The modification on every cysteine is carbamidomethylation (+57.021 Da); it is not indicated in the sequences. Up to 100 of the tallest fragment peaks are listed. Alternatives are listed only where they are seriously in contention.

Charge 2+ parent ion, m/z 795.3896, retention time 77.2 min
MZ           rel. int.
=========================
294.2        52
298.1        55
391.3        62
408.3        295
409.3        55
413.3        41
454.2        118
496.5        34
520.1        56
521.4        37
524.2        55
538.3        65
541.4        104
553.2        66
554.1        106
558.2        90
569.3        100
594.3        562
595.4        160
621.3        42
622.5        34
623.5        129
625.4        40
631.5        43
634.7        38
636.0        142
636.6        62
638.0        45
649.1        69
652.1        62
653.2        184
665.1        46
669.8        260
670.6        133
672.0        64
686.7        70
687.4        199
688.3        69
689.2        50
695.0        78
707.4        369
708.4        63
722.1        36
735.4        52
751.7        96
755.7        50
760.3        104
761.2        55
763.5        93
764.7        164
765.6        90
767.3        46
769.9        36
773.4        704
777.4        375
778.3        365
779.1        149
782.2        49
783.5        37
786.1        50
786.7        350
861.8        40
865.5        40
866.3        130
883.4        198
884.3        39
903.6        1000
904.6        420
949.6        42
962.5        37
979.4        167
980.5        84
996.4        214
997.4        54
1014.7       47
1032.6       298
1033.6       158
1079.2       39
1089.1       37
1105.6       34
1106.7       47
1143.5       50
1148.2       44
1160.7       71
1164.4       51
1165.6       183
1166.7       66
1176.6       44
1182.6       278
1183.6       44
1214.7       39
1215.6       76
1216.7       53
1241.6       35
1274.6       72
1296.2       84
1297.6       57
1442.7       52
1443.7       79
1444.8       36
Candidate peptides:
1. SNNNQEPVLWNFK [very strong]
Modified residues: none | Molecular formula: C71H104N20O22 | Calculated monoisotopic mass: 1588.7634 Da | Bond coverage: 10 of 12 | Species: Saccharomyces cerevisiae | Observed mass: 1588.765 Da | Order not shown by the fragments: S1-N2, P7-V8
Peak annotations: 294.2 = y2 | 298.1 = b3-H2O | 391.3 = y3-NH3 | 408.3 = y3 | 409.3 = y3+i | 413.3 = b4-NH3 | 558.2 = b5 | 594.3 = y4 | 595.4 = y4+i | 687.4 = b6 | 688.3 = b6+i | 695.0 = y11(2+) | 707.4 = y5 | 708.4 = y5+i | 767.3 = b7-NH3 | 786.7 = p-H2O(2+) | 866.3 = b8-NH3 | 883.4 = b8 | 884.3 = b8+i | 903.6 = y7 | 904.6 = y7+i | 979.4 = b9-NH3 | 980.5 = b9-NH3+i | 996.4 = b9 | 997.4 = b9+i | 1032.6 = y8 | 1033.6 = y8+i | 1160.7 = y9 | 1165.6 = b10-NH3 | 1166.7 = b10-NH3+i | 1182.6 = b10 | 1183.6 = b10+i | 1274.6 = y10 | 1443.7 = b12 | 1444.8 = b12+i

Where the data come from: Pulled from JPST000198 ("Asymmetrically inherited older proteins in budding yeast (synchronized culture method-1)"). organism=Saccharomyces cerevisiae. Digestion was done with trypsin. Instrument = LTQ Orbitrap. Fragments were measured at unit resolution, so match them within 0.5 m/z.